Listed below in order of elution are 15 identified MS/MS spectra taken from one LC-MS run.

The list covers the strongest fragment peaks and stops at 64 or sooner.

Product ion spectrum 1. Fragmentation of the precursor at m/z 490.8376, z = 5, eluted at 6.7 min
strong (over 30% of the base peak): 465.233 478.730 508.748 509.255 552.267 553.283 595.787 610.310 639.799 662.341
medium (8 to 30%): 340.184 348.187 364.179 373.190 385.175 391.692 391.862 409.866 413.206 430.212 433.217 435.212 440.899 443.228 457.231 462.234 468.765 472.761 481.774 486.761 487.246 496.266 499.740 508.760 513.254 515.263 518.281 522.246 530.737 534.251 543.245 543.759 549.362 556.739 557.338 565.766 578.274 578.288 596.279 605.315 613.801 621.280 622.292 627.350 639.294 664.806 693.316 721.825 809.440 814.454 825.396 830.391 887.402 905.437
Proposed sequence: AKPRNQGGYGGSSSSSSYGSGRRF (confidence 90%)
Modified residues: none; Chemical formula: C101H156N36O36; Precursor error: +1.4 ppm; Taxon: Mus musculus; Precursor neutral mass: 2449.152 Da
Annotation: y6²⁺ (340.184), b12³⁺ (391.862), y7-NH3²⁺ (413.206), y8²⁺ (465.233), b9²⁺ (486.761), PRNQ internal (496.266), y9-H2O²⁺ (499.740), y9²⁺ (508.748), y9²⁺+i (509.255), b10²⁺ (515.263), y4-NH3 (518.281), y10-NH3²⁺ (543.759), y10²⁺ (552.267), PRNQG internal (553.283), b12-H2O²⁺ (578.288), y11²⁺ (595.787), y5-NH3 (605.315), b13-NH3²⁺ (622.292), y12²⁺ (639.294), y6-NH3 (662.341), b8 (809.440), y7-NH3 (825.396)

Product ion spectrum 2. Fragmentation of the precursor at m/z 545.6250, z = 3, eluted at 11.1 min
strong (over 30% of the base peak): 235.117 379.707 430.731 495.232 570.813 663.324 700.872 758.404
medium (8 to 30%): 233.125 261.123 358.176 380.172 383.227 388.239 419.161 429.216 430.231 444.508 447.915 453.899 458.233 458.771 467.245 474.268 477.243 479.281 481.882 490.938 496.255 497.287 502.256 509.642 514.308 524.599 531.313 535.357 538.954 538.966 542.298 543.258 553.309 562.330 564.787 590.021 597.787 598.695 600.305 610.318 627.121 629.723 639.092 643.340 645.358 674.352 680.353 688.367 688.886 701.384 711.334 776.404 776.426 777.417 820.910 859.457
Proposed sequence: PHPYPALTPEQKKE (confidence 90%)
Modified residues: none; Chemical formula: C75H115N19O22; Precursor error: +4.1 ppm; Taxon: Mus musculus; Precursor neutral mass: 1633.853 Da
Annotation: b2 (235.117), PY internal (261.123), PYP internal (358.176), y6²⁺ (379.707), PALT internal (383.227), y7²⁺ (430.231), b4 (495.232), PYPAL internal (542.298), y10²⁺ (570.813), y5-H2O (643.340), b6 (663.324), b12²⁺ (680.353), y12²⁺ (700.872), y6 (758.404), b7 (776.404), y7 (859.457)

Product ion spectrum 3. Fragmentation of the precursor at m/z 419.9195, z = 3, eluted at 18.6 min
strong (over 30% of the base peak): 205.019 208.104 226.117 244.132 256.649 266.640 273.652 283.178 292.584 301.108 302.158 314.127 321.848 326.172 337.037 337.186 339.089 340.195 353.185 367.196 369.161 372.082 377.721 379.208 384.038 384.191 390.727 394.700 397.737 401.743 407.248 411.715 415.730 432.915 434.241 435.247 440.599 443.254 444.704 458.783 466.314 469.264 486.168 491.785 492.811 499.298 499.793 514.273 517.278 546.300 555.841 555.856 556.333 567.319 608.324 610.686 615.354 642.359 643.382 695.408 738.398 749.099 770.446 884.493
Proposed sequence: FLLNKKFYGK (confidence 90%)
Modified residues: none; Chemical formula: C63H96N14O13; Precursor error: +6.8 ppm; Taxon: Mus musculus; Precursor neutral mass: 1256.737 Da
Annotation: y3 (367.196), y7-NH3²⁺ (434.241), y8²⁺ (499.298), y4 (514.273), y9²⁺ (555.841), y5 (642.359), y6 (770.446), y7 (884.493)

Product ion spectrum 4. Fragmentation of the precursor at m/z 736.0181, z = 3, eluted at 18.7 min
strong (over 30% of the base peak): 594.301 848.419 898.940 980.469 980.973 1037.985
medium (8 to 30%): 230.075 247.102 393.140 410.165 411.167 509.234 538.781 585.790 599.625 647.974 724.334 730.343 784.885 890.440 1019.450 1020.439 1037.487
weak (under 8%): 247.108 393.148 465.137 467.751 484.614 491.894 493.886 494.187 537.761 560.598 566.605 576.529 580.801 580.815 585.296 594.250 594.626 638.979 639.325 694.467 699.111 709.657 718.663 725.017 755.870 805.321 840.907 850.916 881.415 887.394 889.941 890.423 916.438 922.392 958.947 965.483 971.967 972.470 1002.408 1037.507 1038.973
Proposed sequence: MSKENMKLPQPPEGQTYNN (confidence 90%)
Modified residues: none; Chemical formula: C93H148N26O32S2; Precursor error: +5.9 ppm; Taxon: Mus musculus; Precursor neutral mass: 2205.032 Da
Annotation: y2-NH3 (230.075), y2 (247.102), y3-NH3 (393.140), y3 (410.165), y4-NH3 (494.187), PPEGQ internal (509.234), b10-H2O²⁺ (585.296), b10-NH3²⁺ (585.790), b10²⁺ (594.301), p-NH3³⁺ (730.343), b13²⁺ (755.870), b15²⁺ (848.419), b16-H2O²⁺ (889.941), b16-NH3²⁺ (890.423), b16-H2O²⁺+i (890.440), b16²⁺ (898.940), y8 (922.392), b17-NH3²⁺ (971.967), b17-NH3²⁺+i (972.470), b17²⁺ (980.469), b17²⁺+i (980.973), y9-NH3 (1002.408), y9 (1019.450), b18²⁺ (1037.487), y18²⁺ (1037.985)

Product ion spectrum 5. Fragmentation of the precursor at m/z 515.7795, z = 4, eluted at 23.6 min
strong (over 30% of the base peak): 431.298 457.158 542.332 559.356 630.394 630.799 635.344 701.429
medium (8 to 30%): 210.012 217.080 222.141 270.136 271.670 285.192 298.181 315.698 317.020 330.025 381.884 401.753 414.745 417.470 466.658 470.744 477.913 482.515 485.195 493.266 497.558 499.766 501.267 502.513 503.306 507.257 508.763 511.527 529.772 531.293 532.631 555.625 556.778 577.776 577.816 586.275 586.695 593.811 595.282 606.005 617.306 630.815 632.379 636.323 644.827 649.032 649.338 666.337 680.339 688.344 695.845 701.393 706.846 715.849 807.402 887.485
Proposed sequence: DEETVRKAMEAVAAQGKVK (confidence 90%)
Modified residues: none; Chemical formula: C86H150N26O30S; Precursor error: +7.6 ppm; Taxon: Mus musculus; Precursor neutral mass: 2059.089 Da
Annotation: a2 (217.080), y5-NH3²⁺ (271.670), GKV internal (285.192), y6²⁺ (315.698), y4 (431.298), b4-H2O (457.158), p-NH3⁴⁺ (511.527), y5-NH3 (542.332), y5 (559.356), b10-H2O²⁺ (586.275), b10²⁺ (595.282), y17³⁺ (606.005), y6 (630.394), b11²⁺ (630.799), y18³⁺ (649.032), b12²⁺ (680.339), y7 (701.429), b13-H2O²⁺ (706.846), b13²⁺ (715.849)

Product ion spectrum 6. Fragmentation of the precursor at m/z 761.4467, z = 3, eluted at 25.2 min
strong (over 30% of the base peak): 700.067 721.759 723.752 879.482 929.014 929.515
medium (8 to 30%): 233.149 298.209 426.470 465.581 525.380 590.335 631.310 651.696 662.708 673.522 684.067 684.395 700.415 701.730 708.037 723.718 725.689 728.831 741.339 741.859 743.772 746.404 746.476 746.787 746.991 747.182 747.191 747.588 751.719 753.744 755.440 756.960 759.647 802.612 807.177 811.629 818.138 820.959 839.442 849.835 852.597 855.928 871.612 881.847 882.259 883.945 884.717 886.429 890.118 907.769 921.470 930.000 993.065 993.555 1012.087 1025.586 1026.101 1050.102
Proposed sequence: IALKVSQLQERTGRTAPTVIT (confidence 90%)
Modified residues: none; Chemical formula: C99H176N30O31; Precursor error: +2.8 ppm; Taxon: Mus musculus; Precursor neutral mass: 2281.318 Da
Annotation: y2 (233.149), b3 (298.209), b5 (525.380), b12²⁺ (684.395), y19³⁺ (700.067), y20³⁺ (723.752), p-H2O³⁺ (755.440), y16²⁺ (879.482), y17²⁺ (929.014), y17²⁺+i (929.515), y18²⁺ (993.065), b19²⁺ (1025.586)

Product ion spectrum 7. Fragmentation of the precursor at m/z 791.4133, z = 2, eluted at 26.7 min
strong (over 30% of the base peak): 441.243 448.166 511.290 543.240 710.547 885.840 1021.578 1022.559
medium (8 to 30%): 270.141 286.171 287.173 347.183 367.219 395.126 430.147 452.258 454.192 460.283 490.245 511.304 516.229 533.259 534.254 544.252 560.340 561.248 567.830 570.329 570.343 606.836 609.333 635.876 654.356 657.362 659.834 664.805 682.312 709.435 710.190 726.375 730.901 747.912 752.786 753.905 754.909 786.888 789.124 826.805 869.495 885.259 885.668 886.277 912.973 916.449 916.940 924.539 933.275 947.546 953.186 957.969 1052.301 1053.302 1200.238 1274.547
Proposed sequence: SSADSLPGPISRQPLG (confidence 99%)
Modified residues: none; Chemical formula: C67H112N20O24; Precursor error: -2.4 ppm; Taxon: Mus musculus; Precursor neutral mass: 1580.812 Da
Annotation: y3 (286.171), b5-H2O (430.147), b5 (448.166), y10²⁺ (511.290), b6-H2O (543.240), b6 (561.248), y11²⁺ (567.830), y5 (570.329), y6 (657.362), y15²⁺ (747.912), b15²⁺ (753.905), y9 (924.539), y10 (1021.578)

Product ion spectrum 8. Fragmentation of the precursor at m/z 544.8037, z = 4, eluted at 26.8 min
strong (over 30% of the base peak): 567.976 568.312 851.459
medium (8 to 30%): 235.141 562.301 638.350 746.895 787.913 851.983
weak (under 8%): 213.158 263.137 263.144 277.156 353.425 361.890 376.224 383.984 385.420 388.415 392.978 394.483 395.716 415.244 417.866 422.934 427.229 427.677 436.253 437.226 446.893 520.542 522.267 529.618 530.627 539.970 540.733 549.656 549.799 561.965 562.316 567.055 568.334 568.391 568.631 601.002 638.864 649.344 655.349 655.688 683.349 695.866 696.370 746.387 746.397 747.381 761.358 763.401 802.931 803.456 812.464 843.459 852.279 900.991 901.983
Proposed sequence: VIYVPLTDKEKQWSRWK (confidence 90%)
Modified residues: none; Chemical formula: C103H158N26O26; Precursor error: +0.8 ppm; Taxon: Mus musculus; Precursor neutral mass: 2175.186 Da
Annotation: b2 (213.158), b3 (376.224), y6-NH3²⁺ (437.226), y13³⁺ (567.976), y13³⁺+i (568.312), y14³⁺ (601.002), y9²⁺ (638.350), y15³⁺ (655.349), y15³⁺+i (655.688), y10²⁺ (695.866), y10²⁺+i (696.370), y11²⁺ (746.387), y12²⁺ (802.931), y13²⁺ (851.459), y14²⁺ (900.991)

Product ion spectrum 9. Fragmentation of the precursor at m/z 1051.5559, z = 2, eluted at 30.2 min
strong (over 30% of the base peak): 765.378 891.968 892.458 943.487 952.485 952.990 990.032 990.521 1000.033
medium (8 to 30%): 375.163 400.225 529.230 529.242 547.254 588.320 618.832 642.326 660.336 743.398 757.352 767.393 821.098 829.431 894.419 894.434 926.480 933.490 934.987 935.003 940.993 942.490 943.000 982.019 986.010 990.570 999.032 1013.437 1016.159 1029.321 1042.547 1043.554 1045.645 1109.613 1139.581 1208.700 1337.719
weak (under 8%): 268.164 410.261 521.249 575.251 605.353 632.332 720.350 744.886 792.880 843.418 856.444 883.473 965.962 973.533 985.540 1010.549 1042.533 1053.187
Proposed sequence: VVPSPKVSDTVVEPYNATLS (confidence 90%)
Modified residues: none; Chemical formula: C94H152N22O32; Precursor error: +1.4 ppm; Precursor neutral mass: 2101.097 Da
Annotation: PYN internal (375.163), PYNAT internal (547.254), PYNATL internal (660.336), y7 (765.378), b16²⁺ (856.444), b17²⁺ (891.968), y8 (894.419), b18-H2O²⁺ (933.490), b18²⁺ (942.490), y18-H2O²⁺ (943.487), y18²⁺ (952.485), y18²⁺+i (952.990), b19-H2O²⁺ (990.032), b19-NH3²⁺ (990.521), b19²⁺ (999.032), b10 (1010.549), p-H2O²⁺ (1042.547), b11 (1109.613), b12 (1208.700), b13 (1337.719)

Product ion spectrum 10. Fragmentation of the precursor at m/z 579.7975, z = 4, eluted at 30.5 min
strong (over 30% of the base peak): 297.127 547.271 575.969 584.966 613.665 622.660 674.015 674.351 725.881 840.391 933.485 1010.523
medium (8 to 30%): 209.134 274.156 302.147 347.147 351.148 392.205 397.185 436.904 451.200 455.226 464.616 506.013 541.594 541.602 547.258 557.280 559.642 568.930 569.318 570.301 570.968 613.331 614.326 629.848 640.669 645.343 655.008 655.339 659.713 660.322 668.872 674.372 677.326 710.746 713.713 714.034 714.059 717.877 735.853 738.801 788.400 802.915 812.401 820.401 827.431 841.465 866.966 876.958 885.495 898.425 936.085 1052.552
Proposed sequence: TGEKGFGYKGSSFHRIIPGFM (confidence 90%)
Modified residues: none; Chemical formula: C107H158N28O28S; Precursor error: +3.8 ppm; Taxon: Mus musculus; Precursor neutral mass: 2315.161 Da
Annotation: y2 (297.127), y4 (451.200), b5-H2O (455.226), b15³⁺ (547.271), b16³⁺ (584.966), b17³⁺ (622.660), b18³⁺ (655.008), b18³⁺+i (655.339), b19³⁺ (674.015), b19³⁺+i (674.351), b7 (677.326), b15²⁺ (820.401), b8 (840.391), b17²⁺ (933.485), b19²⁺ (1010.523)

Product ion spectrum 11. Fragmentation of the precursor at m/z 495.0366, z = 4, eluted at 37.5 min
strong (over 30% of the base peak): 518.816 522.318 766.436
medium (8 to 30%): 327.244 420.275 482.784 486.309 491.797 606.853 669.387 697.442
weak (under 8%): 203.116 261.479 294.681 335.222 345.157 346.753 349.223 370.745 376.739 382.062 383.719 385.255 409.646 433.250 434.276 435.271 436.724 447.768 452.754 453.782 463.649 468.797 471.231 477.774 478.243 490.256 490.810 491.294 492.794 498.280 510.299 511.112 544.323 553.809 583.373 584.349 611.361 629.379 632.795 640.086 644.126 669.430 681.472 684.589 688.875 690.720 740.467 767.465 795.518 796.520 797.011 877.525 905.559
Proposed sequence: ADLRKLAVNMVPFPRLH (confidence 99%)
Modified residues: none; Chemical formula: C90H149N27O21S; Precursor error: +1.6 ppm; Precursor neutral mass: 1976.117 Da
Annotation: VNM internal (345.157), b6²⁺ (349.223), y6²⁺ (383.719), y7²⁺ (433.250), b8²⁺ (434.276), b9-NH3²⁺ (482.784), y8-NH3²⁺ (490.256), b9²⁺ (491.294), PFPR internal (498.280), y4 (522.318), b5 (584.349), y5 (669.387), y12-NH3²⁺ (688.875), b6 (697.442), y6 (766.436)

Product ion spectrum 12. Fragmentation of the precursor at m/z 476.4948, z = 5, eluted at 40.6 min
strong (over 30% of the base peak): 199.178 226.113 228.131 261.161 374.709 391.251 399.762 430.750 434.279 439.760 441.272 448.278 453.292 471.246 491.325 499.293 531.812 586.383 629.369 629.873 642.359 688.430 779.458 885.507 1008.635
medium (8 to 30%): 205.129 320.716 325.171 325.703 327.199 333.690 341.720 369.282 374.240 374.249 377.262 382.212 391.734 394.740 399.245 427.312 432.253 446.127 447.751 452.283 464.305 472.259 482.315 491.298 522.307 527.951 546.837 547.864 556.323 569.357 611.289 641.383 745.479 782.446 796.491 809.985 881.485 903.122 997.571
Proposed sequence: RAKVNVNLLIFLLNKKFYGK (confidence 90%)
Modified residues: none; Chemical formula: C114H188N30O25; Precursor error: +0.6 ppm; Taxon: Mus musculus; Precursor neutral mass: 2377.438 Da
Annotation: b6-H2O²⁺ (325.703), VNL internal (327.199), LIF internal (374.240), b7²⁺ (391.734), b8-NH3²⁺ (439.760), b8²⁺ (448.278), y8²⁺ (499.293), b5 (569.357), y10²⁺ (629.369), y10²⁺+i (629.873), y5 (642.359), b14-NH3²⁺ (796.491), y8 (997.571), b9 (1008.635)

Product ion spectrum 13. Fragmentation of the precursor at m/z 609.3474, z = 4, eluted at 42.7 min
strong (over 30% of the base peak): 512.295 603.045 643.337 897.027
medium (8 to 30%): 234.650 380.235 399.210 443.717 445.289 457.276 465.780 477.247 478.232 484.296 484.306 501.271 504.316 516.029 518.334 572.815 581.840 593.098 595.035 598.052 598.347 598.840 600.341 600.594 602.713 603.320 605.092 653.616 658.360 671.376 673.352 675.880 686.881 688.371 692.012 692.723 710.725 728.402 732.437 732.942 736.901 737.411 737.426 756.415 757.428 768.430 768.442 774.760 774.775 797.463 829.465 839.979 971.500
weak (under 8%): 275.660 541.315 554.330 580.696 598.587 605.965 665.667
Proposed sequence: ARGNIMLSQKLQMILKDYAKL (confidence 90%)
Modified residues: none; Chemical formula: C108H188N30O29S2; Precursor error: +0.2 ppm; Taxon: Mus musculus; Precursor neutral mass: 2433.360 Da
Annotation: b4 (399.210), LSQK internal (457.276), b9-H2O²⁺ (477.247), KDYA internal (478.232), a5 (484.296), b5 (512.295), p-NH3⁴⁺ (605.092), b6 (643.337), y12²⁺ (732.437), y12²⁺+i (732.942), y6 (737.426), b7 (756.415), b20³⁺ (768.430), y14²⁺ (839.979), b9 (971.500)

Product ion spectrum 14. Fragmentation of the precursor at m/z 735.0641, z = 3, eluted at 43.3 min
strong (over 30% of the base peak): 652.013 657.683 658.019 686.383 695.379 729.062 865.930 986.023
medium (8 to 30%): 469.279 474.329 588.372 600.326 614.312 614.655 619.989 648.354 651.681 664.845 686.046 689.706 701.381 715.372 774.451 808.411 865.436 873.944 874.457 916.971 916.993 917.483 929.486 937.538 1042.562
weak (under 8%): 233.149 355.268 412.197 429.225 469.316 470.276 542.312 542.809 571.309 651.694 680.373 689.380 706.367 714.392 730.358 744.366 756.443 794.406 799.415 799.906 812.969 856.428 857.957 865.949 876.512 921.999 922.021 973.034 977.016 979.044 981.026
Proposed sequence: (ac)-SLKPRVVDFDETWNKLLT (confidence 99%)
Modified residues: acetylation on the N-terminus; Chemical formula: C101H159N25O30; Precursor error: +0.9 ppm; Taxon: Mus musculus; Precursor neutral mass: 2202.170 Da
Annotation: y2 (233.149), KLL internal (355.268), WNK internal (429.225), b8²⁺ (469.279), NKLL internal (469.316), RVVD internal (470.276), y4 (474.329), WNKL internal (542.312), b9²⁺ (542.809), y5 (588.372), b10²⁺ (600.326), b11²⁺ (664.845), b12-H2O²⁺ (706.367), PRVVDF internal (714.392), b12²⁺ (715.372), p-H2O³⁺ (729.062), y6-H2O (756.443), y6 (774.451), b13-H2O²⁺ (799.415), b13-NH3²⁺ (799.906), b13²⁺ (808.411), b14-H2O²⁺ (856.428), b14²⁺ (865.436), y15²⁺ (916.971), b15²⁺ (929.486), b8 (937.538), b16-H2O²⁺ (977.016), y16²⁺ (981.026), b16²⁺ (986.023), b17²⁺ (1042.562)

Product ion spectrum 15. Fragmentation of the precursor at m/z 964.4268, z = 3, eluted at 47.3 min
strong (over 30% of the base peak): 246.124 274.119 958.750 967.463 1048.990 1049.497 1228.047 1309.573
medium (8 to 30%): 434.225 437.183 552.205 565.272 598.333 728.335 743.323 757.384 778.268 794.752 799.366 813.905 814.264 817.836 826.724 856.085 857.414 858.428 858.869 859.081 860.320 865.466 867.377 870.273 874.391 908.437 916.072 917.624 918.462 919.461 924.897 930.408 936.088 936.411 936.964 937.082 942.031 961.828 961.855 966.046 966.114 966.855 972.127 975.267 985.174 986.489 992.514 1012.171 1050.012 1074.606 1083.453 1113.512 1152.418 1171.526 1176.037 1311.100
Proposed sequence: SWYDNEYGYSNRVVDLMAYMASKE (confidence 99%)
Modified residues: none; Chemical formula: C128H183N31O42S2; Precursor error: +0.3 ppm; Precursor neutral mass: 2890.259 Da
Annotation: a2 (246.124), b2 (274.119), y4 (434.225), b3 (437.183), b4 (552.205), y5 (565.272), y6 (728.335), b6-NH3 (778.268), y7 (799.366), y14²⁺ (813.905), b13²⁺ (817.836), y15²⁺ (857.414), b14-NH3²⁺ (858.869), b14²⁺ (867.377), b15²⁺ (924.897), y8 (930.408), p-NH3³⁺ (958.750), y17²⁺ (967.463), y18²⁺ (1048.990), y18²⁺+i (1049.497), y19²⁺ (1113.512), y21²⁺ (1228.047), y22²⁺ (1309.573)

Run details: Sample: Mus musculus. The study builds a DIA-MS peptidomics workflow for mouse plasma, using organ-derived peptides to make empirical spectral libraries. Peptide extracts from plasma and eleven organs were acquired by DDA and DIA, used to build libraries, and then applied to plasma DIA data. Sample conditions: material: cerebellum; extract: endogenous peptide extract. No digest: the peptides were measured without adding a protease. Instrument | timsTOF HT.